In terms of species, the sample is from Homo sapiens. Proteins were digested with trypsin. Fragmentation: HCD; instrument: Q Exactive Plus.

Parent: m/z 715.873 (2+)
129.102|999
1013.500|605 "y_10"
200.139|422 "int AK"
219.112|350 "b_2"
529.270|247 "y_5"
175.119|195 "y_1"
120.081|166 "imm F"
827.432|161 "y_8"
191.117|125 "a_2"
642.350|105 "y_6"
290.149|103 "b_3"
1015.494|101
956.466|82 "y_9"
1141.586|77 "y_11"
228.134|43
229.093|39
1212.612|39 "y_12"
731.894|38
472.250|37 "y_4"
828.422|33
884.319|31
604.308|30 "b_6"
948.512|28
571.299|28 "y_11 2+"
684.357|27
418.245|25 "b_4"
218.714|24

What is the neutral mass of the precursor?
(m/z − 1.00728) × 2 = 1429.731 Da.

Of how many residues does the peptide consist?
It contains 14 residues.

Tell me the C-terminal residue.
R (arginine).

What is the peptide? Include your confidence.
FAAKGEGQLGPAER 0.99

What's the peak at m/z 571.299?
That peak, m/z 571.299, is y_11 2+: the last 11 residues (KGEGQLGPAER), charge 2+.

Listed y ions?
y1, y4, y5, y6, y8, y9, y10, y11 and y12.

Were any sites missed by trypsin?
1, located after K4.

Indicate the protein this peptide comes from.
Elongation factor 2 (EEF2, P13639), residues 236 to 249.